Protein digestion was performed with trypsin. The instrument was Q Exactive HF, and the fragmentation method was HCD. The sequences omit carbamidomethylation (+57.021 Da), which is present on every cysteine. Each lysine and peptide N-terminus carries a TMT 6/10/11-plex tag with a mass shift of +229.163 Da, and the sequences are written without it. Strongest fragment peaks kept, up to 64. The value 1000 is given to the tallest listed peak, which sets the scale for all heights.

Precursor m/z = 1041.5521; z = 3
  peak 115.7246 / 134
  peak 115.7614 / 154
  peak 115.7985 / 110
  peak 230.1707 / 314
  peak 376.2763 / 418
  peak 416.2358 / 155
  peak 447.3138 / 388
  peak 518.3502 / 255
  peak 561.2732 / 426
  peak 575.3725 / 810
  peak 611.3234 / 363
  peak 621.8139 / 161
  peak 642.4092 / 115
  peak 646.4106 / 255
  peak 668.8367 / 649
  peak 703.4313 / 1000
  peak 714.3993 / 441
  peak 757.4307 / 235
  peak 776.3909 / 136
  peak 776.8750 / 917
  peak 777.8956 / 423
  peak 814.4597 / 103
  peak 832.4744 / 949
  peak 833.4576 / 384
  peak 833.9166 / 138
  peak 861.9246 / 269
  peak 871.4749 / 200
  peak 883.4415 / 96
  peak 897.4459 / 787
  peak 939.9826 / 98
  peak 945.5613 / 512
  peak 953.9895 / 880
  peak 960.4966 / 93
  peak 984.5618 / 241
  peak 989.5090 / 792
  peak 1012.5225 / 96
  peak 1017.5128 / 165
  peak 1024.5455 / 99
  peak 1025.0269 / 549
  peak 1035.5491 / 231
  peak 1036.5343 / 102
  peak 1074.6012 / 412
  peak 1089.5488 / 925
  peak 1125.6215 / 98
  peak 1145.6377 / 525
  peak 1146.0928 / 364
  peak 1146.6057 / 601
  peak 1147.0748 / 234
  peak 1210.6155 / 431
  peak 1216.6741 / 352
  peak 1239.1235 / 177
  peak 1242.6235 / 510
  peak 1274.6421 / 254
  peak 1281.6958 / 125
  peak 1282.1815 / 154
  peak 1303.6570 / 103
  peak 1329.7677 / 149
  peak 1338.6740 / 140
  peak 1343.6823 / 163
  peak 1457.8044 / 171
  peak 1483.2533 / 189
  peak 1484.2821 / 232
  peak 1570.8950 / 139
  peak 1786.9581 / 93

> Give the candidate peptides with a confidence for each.
SEDSTKDDTDLGALAAEIEGAGAAK [99%]

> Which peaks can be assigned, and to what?
703.4313 = y(6) | 832.4744 = y(7) | 1089.5488 = b(17)++ | 776.8750 = b(10)++ | 953.9895 = b(14)++ | 575.3725 = y(4) | 989.5090 = b(15)++ | 897.4459 = b(13)++ | 668.8367 = b(8)++ | 1025.0269 = b(16)++ | 1145.6377 = y(10) | 945.5613 = y(8) | 1210.6155 = b(19)++ | 561.2732 = b(3) | 376.2763 = y(1) | 1074.6012 = y(9) | 447.3138 = y(2) | 1146.0928 = b(18)++ | 611.3234 = b(7)++ | 1216.6741 = y(11) | 230.1707 = whole tag | 861.9246 = b(12)++ | 518.3502 = y(3) | 646.4106 = y(5) | 1274.6421 = b(21)++ | 1035.5491 = precursor-H2O+++ | 1239.1235 = b(20)++ | 1329.7677 = y(12) | 1338.6740 = b(23)++ | 1570.8950 = y(15) | 1281.6958 = y(22)++ | 814.4597 = y(7)-H2O

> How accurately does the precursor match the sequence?
The deviation from the calculated m/z of 1041.5484 is +3.5 ppm.

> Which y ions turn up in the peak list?
y1, y2, y3, y4, y5, y6, y7, y8, y9, y10, y11, y12, y15 and y22.

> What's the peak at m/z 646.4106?
That's y(5) at m/z 646.4106, in other words the last 5 residues (AGAAK), charge 1+.